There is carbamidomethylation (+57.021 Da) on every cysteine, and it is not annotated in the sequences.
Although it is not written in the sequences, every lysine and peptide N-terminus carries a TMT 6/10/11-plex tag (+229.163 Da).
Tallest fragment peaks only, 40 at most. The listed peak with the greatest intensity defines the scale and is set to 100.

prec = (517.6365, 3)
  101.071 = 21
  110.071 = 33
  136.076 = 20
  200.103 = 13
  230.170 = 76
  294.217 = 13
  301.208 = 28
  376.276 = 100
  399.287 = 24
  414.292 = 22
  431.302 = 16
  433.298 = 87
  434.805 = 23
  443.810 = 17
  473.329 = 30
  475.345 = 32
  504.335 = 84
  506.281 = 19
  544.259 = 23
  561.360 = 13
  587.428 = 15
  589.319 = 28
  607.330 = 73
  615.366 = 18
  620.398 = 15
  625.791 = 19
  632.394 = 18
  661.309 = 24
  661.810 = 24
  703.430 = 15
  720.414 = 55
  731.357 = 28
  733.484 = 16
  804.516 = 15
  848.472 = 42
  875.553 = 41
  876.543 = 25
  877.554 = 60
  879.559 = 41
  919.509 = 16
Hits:
#1 FETLQAQAGK (99%)
Modified residues: only the fixed ones
Monoisotopic mass: 1549.8870 Da
Precursor error: +0.4 ppm
Matched intensity: 52%
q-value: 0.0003
Protein match: Keratin, type II cytoskeletal 7 (KRT7, A0ABI8AL73)
Residues: 289-298
Residues whose order the peaks leave open: F1-E2
What each peak is:
101.071: immonium Q
200.103: int. QA
230.170: intact tag
376.276: y1
433.298: y2
504.335: y3
506.281: b2
589.319: b3-H2O
607.330: b3
615.366: y4-NH3
632.394: y4
703.430: y5
720.414: b4
848.472: b5
919.509: b6

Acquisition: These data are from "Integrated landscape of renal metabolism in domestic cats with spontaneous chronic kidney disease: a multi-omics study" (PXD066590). Origin (species): Felis catus. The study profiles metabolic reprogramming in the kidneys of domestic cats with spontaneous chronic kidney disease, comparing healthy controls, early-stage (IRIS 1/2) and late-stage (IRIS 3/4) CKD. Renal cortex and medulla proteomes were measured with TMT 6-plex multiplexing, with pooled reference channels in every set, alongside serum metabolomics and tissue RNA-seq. Protease used: trypsin. Instrument: Orbitrap Fusion Lumos.